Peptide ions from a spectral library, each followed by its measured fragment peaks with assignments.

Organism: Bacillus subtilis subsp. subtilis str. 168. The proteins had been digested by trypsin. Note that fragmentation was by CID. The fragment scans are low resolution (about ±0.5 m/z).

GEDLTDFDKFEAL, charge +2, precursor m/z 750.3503
```
225.1 / 76
253.1 / 94
374.3 / 219
391.1 / 84
473.4 / 204
584.6 / 81
591.7 / 82
607.5 / 99 (y5)
612.3 / 105
631.4 / 78 (b6)
637.1 / 84
639.2 / 82
640.3 / 89
643.8 / 112
644.6 / 113
648.6 / 143
649.5 / 138
669.5 / 91
671.0 / 207
675.9 / 323 (b12-H2O^2+)
684.9 / 999 (b12^2+)
686.5 / 89
713.5 / 123
722.5 / 162 (y6)
727.5 / 93
732.3 / 322
738.3 / 79
740.9 / 226
741.6 / 254 (precursor-H2O^2+)
778.3 / 84 (b7)
830.6 / 93
851.4 / 84
853.5 / 80
869.6 / 113 (y7)
871.9 / 155
887.5 / 183
888.6 / 100
893.4 / 82 (b8)
941.6 / 87
953.8 / 152
966.8 / 86
977.8 / 115
984.6 / 162 (y8)
1002.6 / 111
1021.6 / 85 (b9)
1026.5 / 298
1027.6 / 120
1085.7 / 156 (y9)
1108.7 / 108
1109.7 / 93
1117.7 / 221
1118.7 / 112
1125.7 / 175
1126.7 / 86
1168.6 / 134 (b10)
1178.6 / 73
1237.7 / 97
1238.8 / 91
1246.7 / 466
1247.7 / 266
1286.9 / 72
1295.7 / 197
1297.6 / 759 (b11)
1368.7 / 129 (b12)
```
Probability: 99%